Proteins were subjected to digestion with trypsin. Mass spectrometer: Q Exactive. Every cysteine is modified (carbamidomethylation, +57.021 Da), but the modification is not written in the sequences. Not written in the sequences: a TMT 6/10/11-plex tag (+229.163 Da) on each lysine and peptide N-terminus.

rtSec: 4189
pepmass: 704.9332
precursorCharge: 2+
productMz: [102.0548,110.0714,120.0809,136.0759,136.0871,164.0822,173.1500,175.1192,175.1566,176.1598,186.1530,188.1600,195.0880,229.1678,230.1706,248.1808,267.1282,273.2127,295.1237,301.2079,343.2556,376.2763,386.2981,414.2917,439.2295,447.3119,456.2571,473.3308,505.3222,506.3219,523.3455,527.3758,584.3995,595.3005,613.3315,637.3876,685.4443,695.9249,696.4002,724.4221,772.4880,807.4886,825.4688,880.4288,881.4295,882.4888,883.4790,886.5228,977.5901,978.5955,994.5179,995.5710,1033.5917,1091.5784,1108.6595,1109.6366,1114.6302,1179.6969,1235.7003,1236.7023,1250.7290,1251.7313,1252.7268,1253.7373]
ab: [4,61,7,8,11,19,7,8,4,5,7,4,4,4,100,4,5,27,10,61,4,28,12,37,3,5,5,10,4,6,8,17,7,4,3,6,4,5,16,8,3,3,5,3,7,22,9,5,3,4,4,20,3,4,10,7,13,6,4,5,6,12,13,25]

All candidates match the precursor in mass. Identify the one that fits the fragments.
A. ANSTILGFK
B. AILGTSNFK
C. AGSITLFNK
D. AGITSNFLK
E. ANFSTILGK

B = AILGTSNFK. A count of matched b and y ions gives 6 for A, 15 for B, 6 for C, 4 for D and 4 for E.

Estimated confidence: 99%
Assigned peaks: F immonium = 120.0809, whole tag = 230.1706, a(1) = 273.2127, b(1) = 301.2079, y(1) = 376.2763, a(2) = 386.2981, b(2) = 414.2917, y(2)-NH3 = 506.3219, y(2) = 523.3455, b(3) = 527.3758, b(4) = 584.3995, y(3) = 637.3876, b(5) = 685.4443, parent-H2O^2 = 695.9249, y(4) = 724.4221, y(5) = 825.4688, y(6) = 882.4888, b(7) = 886.5228, y(7) = 995.5710, b(8) = 1033.5917, y(8) = 1108.6595